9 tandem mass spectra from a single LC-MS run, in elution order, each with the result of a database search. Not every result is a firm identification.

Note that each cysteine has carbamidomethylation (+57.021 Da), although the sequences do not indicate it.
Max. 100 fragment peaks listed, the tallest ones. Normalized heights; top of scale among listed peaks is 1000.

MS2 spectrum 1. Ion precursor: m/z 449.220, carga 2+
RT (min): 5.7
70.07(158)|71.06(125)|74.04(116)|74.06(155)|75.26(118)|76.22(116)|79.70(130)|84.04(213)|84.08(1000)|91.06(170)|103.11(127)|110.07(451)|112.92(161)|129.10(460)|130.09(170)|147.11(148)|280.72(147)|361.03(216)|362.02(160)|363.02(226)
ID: unknown

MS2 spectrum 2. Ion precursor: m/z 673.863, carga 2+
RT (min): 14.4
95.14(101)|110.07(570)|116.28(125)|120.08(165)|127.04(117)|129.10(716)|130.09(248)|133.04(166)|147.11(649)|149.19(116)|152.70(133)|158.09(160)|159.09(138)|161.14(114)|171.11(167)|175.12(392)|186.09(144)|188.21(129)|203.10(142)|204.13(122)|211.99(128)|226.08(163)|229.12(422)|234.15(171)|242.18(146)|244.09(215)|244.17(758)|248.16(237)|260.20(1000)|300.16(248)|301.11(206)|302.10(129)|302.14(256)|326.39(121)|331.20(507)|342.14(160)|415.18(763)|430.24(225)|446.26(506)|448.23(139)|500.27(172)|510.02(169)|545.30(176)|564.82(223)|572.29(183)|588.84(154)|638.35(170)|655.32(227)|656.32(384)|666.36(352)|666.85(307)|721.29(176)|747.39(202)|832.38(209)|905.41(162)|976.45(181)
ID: KTLVQEDSADLK (0.55)
Explained peaks: y2 260.20; y1-H2O 129.10; y1 147.11; y4 446.26; y1-NH3 130.09; y8 905.41; y2-H2O 242.18

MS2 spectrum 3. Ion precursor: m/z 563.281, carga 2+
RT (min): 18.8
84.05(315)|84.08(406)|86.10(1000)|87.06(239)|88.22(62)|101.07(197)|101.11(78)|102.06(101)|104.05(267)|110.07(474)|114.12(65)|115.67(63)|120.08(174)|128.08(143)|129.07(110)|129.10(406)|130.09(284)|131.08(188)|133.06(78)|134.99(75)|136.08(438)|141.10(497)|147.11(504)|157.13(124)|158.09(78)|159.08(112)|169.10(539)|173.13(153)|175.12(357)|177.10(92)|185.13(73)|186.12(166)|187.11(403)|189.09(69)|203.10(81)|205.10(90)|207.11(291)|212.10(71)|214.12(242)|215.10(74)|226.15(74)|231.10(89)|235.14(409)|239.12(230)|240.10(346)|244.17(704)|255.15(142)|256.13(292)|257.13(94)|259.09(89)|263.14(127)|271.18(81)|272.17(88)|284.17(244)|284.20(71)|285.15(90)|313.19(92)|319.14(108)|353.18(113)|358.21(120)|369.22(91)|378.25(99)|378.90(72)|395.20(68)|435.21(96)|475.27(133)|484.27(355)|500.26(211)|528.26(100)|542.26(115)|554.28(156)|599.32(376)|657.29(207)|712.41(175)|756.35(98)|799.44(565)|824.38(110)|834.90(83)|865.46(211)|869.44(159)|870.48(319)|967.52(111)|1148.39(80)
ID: no reliable match
Several fragments fit a peptide of similar m/z: SAPASLVNNPR [z=2] - b2 159.08; y1 175.12; b3 256.13; y2 272.17; y4 500.26; y5 599.32; y6 712.41; y7 799.44; y8 870.48

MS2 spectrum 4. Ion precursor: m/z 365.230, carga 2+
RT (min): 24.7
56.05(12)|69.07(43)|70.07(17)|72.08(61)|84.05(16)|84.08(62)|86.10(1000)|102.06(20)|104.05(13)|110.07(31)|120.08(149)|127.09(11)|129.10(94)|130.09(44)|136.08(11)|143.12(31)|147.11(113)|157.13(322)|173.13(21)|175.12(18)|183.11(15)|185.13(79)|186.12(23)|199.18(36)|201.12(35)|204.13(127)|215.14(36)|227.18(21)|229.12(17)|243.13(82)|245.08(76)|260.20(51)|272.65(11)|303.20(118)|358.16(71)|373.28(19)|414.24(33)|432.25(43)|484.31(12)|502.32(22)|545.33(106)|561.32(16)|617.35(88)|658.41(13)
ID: ALLEVGK (0.95)
Explained peaks: immonium L/I 86.10; a2 157.13; y2 204.13; y3 303.20; y1 147.11; y5 545.33; y1-H2O 129.10; internal LE 243.13; b2 185.13; immonium K-NH3 84.08; immonium V 72.08; y1-NH3 130.09; y4 432.25; internal LE-CO 215.14; internal LL-CO 199.18; internal EV-CO 201.12; y4-H2O 414.24; y2-H2O 186.12; internal LL 227.18; immonium E 102.06; internal EV 229.12; immonium E-H2O 84.05; y6 658.41

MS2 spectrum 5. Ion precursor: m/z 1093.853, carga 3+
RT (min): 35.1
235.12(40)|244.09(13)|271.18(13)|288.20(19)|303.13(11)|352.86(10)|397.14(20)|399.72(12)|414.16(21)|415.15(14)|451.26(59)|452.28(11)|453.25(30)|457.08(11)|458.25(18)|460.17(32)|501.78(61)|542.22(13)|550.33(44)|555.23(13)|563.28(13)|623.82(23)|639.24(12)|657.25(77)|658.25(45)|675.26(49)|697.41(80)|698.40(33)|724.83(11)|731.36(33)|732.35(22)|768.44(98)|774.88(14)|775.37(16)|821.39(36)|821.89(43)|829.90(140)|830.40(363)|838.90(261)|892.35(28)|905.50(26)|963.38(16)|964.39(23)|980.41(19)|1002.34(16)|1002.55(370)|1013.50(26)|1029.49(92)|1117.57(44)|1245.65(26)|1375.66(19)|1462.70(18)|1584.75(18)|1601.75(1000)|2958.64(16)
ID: none found

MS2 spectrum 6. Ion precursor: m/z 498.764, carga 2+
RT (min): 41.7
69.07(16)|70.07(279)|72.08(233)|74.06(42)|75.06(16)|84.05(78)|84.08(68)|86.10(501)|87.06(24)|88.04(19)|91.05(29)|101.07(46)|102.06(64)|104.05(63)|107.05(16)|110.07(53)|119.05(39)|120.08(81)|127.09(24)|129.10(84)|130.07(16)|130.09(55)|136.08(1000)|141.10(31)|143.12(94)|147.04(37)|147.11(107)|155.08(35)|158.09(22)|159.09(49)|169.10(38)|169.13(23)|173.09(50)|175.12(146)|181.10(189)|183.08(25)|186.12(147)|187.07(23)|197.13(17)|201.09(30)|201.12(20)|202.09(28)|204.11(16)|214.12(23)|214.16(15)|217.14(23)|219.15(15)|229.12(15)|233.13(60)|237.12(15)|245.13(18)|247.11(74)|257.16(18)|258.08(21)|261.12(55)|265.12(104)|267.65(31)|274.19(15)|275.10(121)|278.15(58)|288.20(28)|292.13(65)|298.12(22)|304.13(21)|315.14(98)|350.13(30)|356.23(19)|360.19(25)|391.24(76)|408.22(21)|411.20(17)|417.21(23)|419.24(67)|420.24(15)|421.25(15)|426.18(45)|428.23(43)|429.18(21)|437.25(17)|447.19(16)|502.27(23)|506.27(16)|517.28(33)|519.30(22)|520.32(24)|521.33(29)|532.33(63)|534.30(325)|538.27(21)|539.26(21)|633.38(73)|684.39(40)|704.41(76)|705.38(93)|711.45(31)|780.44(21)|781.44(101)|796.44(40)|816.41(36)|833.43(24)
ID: EAYTLMLR (0.90)
Explained peaks: immonium Y 136.08; immonium L/I 86.10; y1 175.12; immonium E-H2O 84.05; y5 633.38; y3 419.24; a1 102.06; immonium M 104.05; y4 532.33; a2 173.09; immonium T 74.06; y6 796.44; b2 201.09; y2 288.20; b2-H2O 183.08; y1-NH3 158.09; b4-H2O 447.19
Likely interfering peptide: YQWQIMK [z=2] - y1 147.11; y2 278.15; b2 292.13; y3 391.24; y4 519.30; y5 705.38; y6 833.43

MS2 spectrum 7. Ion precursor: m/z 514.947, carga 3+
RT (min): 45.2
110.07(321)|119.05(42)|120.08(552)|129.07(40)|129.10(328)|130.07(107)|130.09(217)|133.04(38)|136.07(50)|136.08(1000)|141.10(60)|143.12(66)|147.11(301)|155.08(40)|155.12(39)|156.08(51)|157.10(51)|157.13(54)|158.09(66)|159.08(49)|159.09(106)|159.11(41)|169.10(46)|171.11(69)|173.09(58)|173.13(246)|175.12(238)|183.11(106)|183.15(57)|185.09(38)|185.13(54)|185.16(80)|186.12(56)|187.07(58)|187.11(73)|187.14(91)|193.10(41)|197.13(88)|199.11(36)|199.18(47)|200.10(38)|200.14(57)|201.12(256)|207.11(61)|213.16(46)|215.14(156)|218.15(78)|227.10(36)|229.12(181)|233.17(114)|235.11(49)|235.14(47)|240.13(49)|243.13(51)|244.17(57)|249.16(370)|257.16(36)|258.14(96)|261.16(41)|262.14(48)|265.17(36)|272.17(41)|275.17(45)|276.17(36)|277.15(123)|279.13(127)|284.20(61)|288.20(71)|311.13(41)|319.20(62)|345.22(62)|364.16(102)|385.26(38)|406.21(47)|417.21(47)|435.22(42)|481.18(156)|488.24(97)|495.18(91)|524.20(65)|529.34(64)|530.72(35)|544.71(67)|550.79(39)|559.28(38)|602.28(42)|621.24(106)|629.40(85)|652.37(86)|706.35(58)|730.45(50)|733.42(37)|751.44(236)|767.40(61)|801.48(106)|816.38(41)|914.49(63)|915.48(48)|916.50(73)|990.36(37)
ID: LSLETEHLTLMQK (0.85)
Explained peaks: y1-H2O 129.10; immonium H 110.07; y1 147.11; b2 201.12; a2 173.13; y1-NH3 130.09; b2-H2O 183.11; y2-NH3 258.14; y3 406.21; y2 275.17; y9(2+) 550.79; y6 733.42; y2-H2O 257.16

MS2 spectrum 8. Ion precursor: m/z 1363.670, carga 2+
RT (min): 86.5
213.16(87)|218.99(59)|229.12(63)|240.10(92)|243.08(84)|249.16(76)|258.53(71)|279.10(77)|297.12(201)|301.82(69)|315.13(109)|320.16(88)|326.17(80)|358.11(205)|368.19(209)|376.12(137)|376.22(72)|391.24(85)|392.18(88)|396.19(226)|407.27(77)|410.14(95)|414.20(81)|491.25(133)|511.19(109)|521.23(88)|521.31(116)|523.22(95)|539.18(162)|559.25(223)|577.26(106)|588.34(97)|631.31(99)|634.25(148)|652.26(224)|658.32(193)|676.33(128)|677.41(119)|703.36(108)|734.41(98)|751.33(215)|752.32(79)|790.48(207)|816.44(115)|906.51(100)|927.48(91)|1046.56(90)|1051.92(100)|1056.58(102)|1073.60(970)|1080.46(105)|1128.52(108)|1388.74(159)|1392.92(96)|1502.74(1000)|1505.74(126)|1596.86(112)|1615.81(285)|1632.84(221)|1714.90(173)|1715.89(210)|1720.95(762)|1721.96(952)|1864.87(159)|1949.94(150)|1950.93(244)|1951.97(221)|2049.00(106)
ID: unassigned

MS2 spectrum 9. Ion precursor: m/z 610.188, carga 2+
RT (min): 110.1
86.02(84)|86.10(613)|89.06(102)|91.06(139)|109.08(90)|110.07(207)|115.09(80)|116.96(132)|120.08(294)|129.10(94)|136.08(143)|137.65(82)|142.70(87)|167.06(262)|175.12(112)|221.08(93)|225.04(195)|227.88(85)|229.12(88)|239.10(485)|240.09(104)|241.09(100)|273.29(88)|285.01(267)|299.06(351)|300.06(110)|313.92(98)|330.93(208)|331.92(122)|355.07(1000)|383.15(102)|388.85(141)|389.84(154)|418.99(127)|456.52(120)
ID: no peptide assigned

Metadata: The enzyme used for digestion was trypsin. Fragmentation = HCD.